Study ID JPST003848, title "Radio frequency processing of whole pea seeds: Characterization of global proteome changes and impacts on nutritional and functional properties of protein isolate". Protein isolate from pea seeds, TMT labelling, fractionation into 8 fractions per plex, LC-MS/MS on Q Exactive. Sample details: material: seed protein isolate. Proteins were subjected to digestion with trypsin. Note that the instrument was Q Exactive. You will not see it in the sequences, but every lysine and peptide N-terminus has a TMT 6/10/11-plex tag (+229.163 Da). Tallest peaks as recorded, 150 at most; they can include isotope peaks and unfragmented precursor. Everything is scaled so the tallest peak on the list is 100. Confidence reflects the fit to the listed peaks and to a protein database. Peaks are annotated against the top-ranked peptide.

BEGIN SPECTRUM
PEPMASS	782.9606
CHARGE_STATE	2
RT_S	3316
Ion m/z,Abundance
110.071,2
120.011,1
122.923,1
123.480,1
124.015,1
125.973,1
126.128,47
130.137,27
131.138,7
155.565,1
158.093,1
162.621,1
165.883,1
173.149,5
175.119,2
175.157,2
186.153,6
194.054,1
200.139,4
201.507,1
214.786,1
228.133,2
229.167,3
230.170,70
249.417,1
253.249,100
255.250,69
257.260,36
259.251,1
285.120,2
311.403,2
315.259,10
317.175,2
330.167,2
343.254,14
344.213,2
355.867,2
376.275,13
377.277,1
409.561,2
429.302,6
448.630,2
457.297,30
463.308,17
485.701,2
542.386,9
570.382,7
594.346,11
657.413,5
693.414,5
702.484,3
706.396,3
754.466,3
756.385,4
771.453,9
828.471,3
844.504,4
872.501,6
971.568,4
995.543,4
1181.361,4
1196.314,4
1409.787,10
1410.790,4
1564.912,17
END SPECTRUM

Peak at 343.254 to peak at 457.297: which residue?
The observed gap, 114.043, agrees with the residue mass of asparagine (N), 114.043.

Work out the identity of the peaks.
* 376.275 = y1
* 463.308 = y2
* 594.346 = y3
* 693.414 = y4
* 995.543 = y7
* 343.254 = b1
* 457.297 = b2
* 570.382 = b3
* 657.413 = b4
* 771.453 = b5
* 872.501 = b6
* 971.568 = b7
* 315.259 = a1
* 429.302 = a2
* 542.386 = a3
* 844.504 = a6
* 1564.912 = p
* 230.170 = cleaved tag
* 126.128 = tag reporter
* 130.137 = tag reporter
* 131.138 = tag reporter
* 377.277 = y1 M+1

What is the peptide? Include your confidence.
1. LNISNTVMSK (confident)

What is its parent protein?
glutamine--tRNA ligase (KIW84_066056, A0A9D4WII4, Pisum sativum), residues 499 to 508.

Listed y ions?
y1, y2, y3, y4 and y7.

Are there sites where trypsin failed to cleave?
Missed cleavages: none.